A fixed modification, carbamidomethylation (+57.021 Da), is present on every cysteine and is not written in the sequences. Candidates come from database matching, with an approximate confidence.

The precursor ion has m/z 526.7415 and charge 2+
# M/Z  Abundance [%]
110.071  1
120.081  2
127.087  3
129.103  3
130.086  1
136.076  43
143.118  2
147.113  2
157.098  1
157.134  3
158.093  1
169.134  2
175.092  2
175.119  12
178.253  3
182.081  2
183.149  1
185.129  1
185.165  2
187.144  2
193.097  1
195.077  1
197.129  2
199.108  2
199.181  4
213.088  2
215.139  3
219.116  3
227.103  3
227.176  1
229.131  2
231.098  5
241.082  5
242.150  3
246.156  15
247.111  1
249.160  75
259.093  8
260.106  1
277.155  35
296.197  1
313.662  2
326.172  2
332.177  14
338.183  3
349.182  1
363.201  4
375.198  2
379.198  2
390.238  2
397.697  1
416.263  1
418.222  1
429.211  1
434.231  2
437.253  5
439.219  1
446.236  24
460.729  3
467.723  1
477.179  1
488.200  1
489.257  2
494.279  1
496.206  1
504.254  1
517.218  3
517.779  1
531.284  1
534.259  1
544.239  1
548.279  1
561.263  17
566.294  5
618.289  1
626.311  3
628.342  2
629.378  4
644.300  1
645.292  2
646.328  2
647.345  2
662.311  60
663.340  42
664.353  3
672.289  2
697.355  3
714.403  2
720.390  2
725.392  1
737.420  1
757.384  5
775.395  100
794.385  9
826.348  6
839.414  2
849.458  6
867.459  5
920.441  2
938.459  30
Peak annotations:
175.119 y1 +R
338.183 y2 +Y
437.253 y3 +V
566.294 y4 +E
332.177 y5^2 +P
794.385 y6 +M
397.697 y6^2
259.093 b2 +EE
158.093 y1-NH3
548.279 y4-H2O
241.082 b2-H2O
231.098 a2
326.172 internal PEV
136.076 Imm-Y
Top hit: EEMPEVYR, 99%
Elemental formula: C45H69N11O16S
Theoretical neutral mass: 1051.4644 Da
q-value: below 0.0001
Measured neutral mass: 1051.468 Da
Looks chimeric with: IYLTDAEAR/2 at m/z 526.28, with y2 246.156, b2 277.155, y3 375.198, b3 390.238, y4 446.236, y5 561.263, y6 662.311, y7 775.395, y8 938.459

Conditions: The sample under study is from Moorella thermoacetica ATCC 39073. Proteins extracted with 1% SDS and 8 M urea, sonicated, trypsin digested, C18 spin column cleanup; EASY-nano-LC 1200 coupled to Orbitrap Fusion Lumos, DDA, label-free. The sample: strain: ATCC 39073. Protein digestion was performed with trypsin. Mass spectrometer Orbitrap Fusion Lumos, fragmentation HCD.